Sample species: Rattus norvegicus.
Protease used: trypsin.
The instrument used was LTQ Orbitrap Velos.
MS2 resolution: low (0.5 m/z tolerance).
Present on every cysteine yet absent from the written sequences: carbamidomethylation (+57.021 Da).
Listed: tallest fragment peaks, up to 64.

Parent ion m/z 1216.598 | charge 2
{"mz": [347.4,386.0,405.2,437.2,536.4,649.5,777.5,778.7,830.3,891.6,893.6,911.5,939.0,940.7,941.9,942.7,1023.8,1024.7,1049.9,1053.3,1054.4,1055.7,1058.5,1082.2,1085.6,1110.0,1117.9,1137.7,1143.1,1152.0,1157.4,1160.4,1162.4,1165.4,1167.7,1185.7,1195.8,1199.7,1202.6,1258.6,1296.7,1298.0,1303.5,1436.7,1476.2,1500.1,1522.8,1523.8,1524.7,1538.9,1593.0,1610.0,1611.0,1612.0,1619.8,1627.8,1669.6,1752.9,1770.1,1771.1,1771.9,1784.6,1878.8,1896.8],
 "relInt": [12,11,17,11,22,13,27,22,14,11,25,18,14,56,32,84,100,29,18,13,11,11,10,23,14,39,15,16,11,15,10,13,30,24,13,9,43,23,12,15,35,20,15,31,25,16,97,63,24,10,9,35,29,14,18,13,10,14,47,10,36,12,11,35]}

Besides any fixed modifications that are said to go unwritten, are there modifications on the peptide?
No modifications to list.

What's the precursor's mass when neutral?
The expression (m/z − 1.00728) × 2 evaluates to 2431.181 Da.

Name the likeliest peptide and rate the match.
* ITGDYLCSPEENIYKIDFVR | 0.99

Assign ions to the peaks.
536.4 = y_4, 649.5 = y_5, 777.5 = y_6, 940.7 = y_7, 1023.8 = y_16²⁺, 1110.0 = y_18²⁺, 1160.4 = y_19²⁺, 1167.7 = y_9, 1296.7 = y_10, 1522.8 = y_12, 1523.8 = y_12+i, 1610.0 = y_13, 1611.0 = y_13+i, 1627.8 = a_14, 1752.9 = y_14-NH3, 1770.1 = y_14, 1771.1 = y_14+i, 1896.8 = b_16

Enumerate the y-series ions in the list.
y4, y5, y6, y7, y9, y10, y12, y13, y14, y16, y18 and y19.

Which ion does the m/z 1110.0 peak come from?
What appears at m/z 1110.0 is y_18²⁺, namely the last 18 residues (GDYLCSPEENIYKIDFVR), charge 2+.